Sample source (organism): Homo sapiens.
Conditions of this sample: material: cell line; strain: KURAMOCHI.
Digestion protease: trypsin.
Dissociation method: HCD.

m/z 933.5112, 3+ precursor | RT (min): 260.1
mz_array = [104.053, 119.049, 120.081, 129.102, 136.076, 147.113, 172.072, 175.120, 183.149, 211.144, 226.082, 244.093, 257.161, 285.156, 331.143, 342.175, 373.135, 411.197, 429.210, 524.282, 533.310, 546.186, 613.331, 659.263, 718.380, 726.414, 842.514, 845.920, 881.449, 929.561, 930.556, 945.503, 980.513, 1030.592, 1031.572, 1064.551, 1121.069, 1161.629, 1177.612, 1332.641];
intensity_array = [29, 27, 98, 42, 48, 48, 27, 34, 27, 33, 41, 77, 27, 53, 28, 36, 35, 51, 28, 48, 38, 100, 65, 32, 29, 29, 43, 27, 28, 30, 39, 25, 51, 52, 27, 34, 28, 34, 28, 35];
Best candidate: (carb)-GALGSIALLGLVGTTVC(cam)SAFQHLGWVK
Estimated confidence: 90%
Mods: carbamylation on the N-terminus and carbamidomethylation on C17
Chemical formula: C127H204N34O35S
Calculated monoisotopic mass: 2797.4949 Da
Precursor mass error: +6.0 ppm
Share of listed intensity explained: 41%
Cleavages seen: 10 of 26
Measured neutral mass: 2797.512 Da
Residues the ladder does not order: G1-A2, I6-A7, G10-V12, G13-V16, C17-V26
Fragment assignments: 120.081 = imm F; 129.102 = y1-H2O; 147.113 = y1; 172.072 = b2; 257.161 = a3; 285.156 = b3; 342.175 = b4; 411.197 = b5-H2O; 429.210 = b5; 524.282 = b6-H2O; 613.331 = b7; 726.414 = b8; 845.920 = y15(2+); 980.513 = y18(2+); 1332.641 = y11